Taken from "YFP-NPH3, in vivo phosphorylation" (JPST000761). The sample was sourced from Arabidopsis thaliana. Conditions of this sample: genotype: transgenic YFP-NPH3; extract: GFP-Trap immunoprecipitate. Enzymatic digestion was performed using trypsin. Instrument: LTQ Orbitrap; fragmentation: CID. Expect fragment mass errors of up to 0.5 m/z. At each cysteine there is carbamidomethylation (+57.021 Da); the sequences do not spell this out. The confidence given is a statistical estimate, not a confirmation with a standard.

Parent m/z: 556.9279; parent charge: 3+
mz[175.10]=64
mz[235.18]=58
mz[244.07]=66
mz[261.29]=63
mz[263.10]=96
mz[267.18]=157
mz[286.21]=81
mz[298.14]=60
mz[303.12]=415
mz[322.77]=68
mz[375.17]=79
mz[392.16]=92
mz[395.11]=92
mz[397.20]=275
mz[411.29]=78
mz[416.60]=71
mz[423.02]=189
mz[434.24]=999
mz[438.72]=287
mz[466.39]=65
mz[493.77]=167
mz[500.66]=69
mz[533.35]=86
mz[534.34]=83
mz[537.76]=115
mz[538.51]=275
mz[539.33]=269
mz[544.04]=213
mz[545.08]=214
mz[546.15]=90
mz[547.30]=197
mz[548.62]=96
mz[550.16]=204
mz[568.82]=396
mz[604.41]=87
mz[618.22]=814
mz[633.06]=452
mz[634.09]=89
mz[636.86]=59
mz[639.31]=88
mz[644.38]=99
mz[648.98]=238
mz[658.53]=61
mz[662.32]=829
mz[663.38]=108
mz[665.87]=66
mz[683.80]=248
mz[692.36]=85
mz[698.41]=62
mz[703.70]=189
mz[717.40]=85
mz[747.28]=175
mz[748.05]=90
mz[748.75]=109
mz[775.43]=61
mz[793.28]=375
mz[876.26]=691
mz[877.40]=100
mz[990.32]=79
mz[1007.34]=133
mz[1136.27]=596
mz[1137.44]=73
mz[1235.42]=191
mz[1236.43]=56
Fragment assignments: 175.10 = y_1+; 303.12 = y_2+; 434.24 = y_3+; 533.35 = y_4+; 267.18 = y_4++; 662.32 = y_5+; 793.28 = y_6+; 397.20 = y_6++; 639.31 = y_10++; 703.70 = y_11++; 263.10 = b_2+; 392.16 = b_3+; 633.06 = b_5+; 747.28 = b_6+; 876.26 = b_7+; 438.72 = b_7++; 1007.34 = b_8+; 1136.27 = b_9+; 568.82 = b_9++; 1235.42 = b_10+; 618.22 = b_10++; 683.80 = b_11++; 775.43 = y_6-H2O+; 990.32 = b_8-NH3+; 235.18 = a_2+; 634.09 = b_5+ M+1; 663.38 = y_5+ M+1; 877.40 = b_7+ M+1; 1137.44 = b_9+ M+1; 1236.43 = b_10+ M+1
Proposed peptide: YVELQNEMEVMQR
Match probability: 99%
Modifications: none | Chemical formula: C70H113N19O24S2 | Monoisotopic mass: 1667.7647 Da | Precursor mass error: -1.7 ppm | Matched intensity: 68% | Backbone bonds with an ion: 10 of 12 | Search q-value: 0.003 | Neutral mass: 1667.762 Da | Order taken from the database: Y1-V2, L4-Q5